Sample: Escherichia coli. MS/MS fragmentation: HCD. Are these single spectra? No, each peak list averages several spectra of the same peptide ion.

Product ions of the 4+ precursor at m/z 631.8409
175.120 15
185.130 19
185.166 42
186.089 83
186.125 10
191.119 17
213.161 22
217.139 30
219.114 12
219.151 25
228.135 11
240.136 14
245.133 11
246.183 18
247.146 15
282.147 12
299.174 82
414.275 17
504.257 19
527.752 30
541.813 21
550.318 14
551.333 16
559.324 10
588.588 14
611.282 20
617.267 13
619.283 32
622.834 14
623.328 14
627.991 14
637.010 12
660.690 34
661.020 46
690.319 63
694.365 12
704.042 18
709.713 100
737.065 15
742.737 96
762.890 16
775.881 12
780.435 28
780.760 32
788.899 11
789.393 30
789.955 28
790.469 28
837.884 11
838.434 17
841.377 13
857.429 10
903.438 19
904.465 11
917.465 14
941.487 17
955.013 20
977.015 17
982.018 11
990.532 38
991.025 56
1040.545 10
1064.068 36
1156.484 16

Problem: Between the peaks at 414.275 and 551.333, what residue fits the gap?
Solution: The difference is 137.058, which corresponds to histidine (H), residue mass 137.059.

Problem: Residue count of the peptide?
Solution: The peptide is 22 residues long.

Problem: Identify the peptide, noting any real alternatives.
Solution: NAIVFATNDKRPDFLRDHPAVK, probability 0.99

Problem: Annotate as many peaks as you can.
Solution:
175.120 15 none
185.130 19 AI internal
185.166 42 IV-28 internal
186.089 83 b2
186.125 10 none
191.119 17 FA-28 internal
213.161 22 IV internal
217.139 30 none
219.114 12 FA internal
219.151 25 VF-28 internal
228.135 11 none
240.136 14 none
245.133 11 none
246.183 18 y2
247.146 15 VF internal
282.147 12 b3-17
299.174 82 b3
414.275 17 y4
504.257 19 none
527.752 30 none
541.813 21 y9^2
550.318 14 none
551.333 16 y5
559.324 10 none
588.588 14 none
611.282 20 none
617.267 13 none
619.283 32 none
622.834 14 none
623.328 14 none
627.991 14 none
637.010 12 y16^3
660.690 34 y17^3
661.020 46 y17^3+i
690.319 63 none
694.365 12 none
704.042 18 none
709.713 100 y18^3
737.065 15 none
742.737 96 y19^3
762.890 16 none
775.881 12 none
780.435 28 y20^3
780.760 32 y20^3+i
788.899 11 none
789.393 30 none
789.955 28 y13^2
790.469 28 y13^2+i
837.884 11 none
838.434 17 none
841.377 13 none
857.429 10 none
903.438 19 none
904.465 11 none
917.465 14 none
941.487 17 none
955.013 20 y16^2
977.015 17 none
982.018 11 y17-17^2
990.532 38 y17^2
991.025 56 y17^2+i
1040.545 10 none
1064.068 36 y18^2
1156.484 16 none